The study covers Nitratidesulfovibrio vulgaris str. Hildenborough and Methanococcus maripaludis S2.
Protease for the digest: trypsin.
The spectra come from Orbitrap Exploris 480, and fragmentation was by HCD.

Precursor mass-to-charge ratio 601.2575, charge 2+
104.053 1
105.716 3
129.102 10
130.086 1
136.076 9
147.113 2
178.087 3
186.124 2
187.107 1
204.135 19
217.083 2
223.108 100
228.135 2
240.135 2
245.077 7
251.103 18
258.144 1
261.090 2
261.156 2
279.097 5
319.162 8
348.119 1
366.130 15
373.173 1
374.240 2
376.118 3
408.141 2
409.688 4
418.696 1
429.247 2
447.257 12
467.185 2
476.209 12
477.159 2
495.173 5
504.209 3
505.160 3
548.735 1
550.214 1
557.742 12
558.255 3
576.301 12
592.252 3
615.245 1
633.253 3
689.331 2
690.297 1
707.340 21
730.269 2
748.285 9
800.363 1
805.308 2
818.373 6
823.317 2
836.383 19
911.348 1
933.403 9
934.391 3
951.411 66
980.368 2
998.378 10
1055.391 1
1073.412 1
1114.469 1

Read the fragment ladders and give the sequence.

Precursor: m/z 601.2575; charge: 2+; neutral mass: 1200.500 Da.

The y ions, taken from the C-terminus, build up from water plus a proton (19.018):
y1 147.113: +128.095 = K
y2 204.135: +57.022 = G
y3 319.162: +115.027 = D
y4 447.257: +128.095 = K
y5 576.301: +129.044 = E
y6 707.340: +131.039 = M
y7 836.383: +129.043 = E
y8 951.411: +115.028 = D
y9 1114.469: +163.058 = Y
Difference between MH+ and the last y ion: 87.04 = S

b series | from N-terminus | start H+ (1.007):
b2 251.103: +250.096 = a gap that could be C + F, or S + Y
b3 366.130: +115.027 = D
b4 495.173: +129.043 = E
b 998.378: +503.205 = a stretch of undetermined residues
b 1055.391: +57.013 = G
Remainder from the last b ion to MH+ minus water: 128.11 = K

The matched peptide is SYDEMEKDGK, calculated mass 1200.497 Da.

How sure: 0.99
Fragment ions: 223.108 -> a2, 951.411 -> y8, 707.340 -> y6, 204.135 -> y2, 836.383 -> y7, 251.103 -> b2, 366.130 -> b3, 576.301 -> y5, 557.742 -> y9++, 476.209 -> y8++, 447.257 -> y4, 998.378 -> b8, 129.102 -> y1-H2O, 933.403 -> y8-H2O, 136.076 -> imm(Y), 319.162 -> y3, 245.077 -> int(DE), 818.373 -> y7-H2O, 495.173 -> b4, 279.097 -> int(YD), 409.688 -> y7-H2O++, 934.391 -> y8-NH3, 592.252 -> precursor-H2O++, 505.160 -> int(DEME), 504.209 -> int(MEKD), 376.118 -> int(DEM), 147.113 -> y1, 429.247 -> y4-H2O, 689.331 -> y6-H2O, 477.159 -> b4-H2O, 186.124 -> y2-H2O, 240.135 -> int(EK-H2O), 261.090 -> int(EM), 980.368 -> b8-H2O, 217.083 -> int(DE-CO), 408.141 -> int(YDE), 418.696 -> y7++, 130.086 -> y1-NH3, 348.119 -> b3-H2O, 1114.469 -> y9, 258.144 -> int(EK), 1055.391 -> b9, 373.173 -> int(EKD), 548.735 -> y9-H2O++, 104.053 -> imm(M), 187.107 -> y2-NH3